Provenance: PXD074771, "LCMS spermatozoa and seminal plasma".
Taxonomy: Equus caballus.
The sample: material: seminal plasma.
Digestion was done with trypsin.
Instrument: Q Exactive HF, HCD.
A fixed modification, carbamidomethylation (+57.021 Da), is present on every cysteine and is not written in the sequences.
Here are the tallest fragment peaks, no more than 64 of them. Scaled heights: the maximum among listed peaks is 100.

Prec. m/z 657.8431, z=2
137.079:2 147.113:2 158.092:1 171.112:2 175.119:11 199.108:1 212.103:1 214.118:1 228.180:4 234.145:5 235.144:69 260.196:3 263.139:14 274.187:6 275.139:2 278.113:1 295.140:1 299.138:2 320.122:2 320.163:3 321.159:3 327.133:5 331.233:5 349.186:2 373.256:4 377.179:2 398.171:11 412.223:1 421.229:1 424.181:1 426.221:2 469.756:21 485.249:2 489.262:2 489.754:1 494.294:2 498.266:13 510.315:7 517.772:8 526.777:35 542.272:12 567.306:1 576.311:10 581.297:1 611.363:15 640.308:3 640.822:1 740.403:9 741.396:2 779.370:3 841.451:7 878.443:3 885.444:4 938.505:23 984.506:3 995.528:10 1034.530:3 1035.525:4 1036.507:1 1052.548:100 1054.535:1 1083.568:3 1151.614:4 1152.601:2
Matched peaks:
| m/z | ion |
|---|---|
| 175.119 | y1 +R |
| 274.187 | y2 +V |
| 373.256 | y3 +V |
| 510.315 | y4 +H |
| 611.363 | y5 +T |
| 740.403 | y6 +E |
| 841.451 | y7 +T |
| 421.229 | y7(2+) |
| 938.505 | y8 +P |
| 469.756 | y8(2+) |
| 995.528 | y9 +G |
| 498.266 | y9(2+) |
| 1052.548 | y10 +G |
| 526.777 | y10(2+) |
| 1151.614 | y11 +V |
| 576.311 | y11(2+) |
| 263.139 | b2 +YV |
| 320.163 | b3 +G |
| 377.179 | b4 +G |
| 158.092 | y1-NH3 |
| 412.223 | y7-H2O(2+) |
| 489.262 | y9-H2O(2+) |
| 489.754 | y9-NH3(2+) |
| 1034.530 | y10-H2O |
| 1035.525 | y10-NH3 |
| 517.772 | y10-H2O(2+) |
| 567.306 | y11-H2O(2+) |
| 235.144 | a2 |
| 349.186 | a4 |
| 171.112 | internal-PT-CO |
| 199.108 | internal-PT |
| 212.103 | internal-GGP |
| 214.118 | internal-VGG |
Proposed peptide: YVGGPTETHVVR (99%)
Modified residues: none
Elemental formula: C58H91N17O18
Calculated monoisotopic mass: 1313.6728 Da
Mass error: -0.9 ppm
Intensity explained: 81%
Protein: Tripeptidyl-peptidase 1 (TPP1, F6TJX5)
Location: 162-173
Species: Equus caballus
Order not fixed by the main ion series: none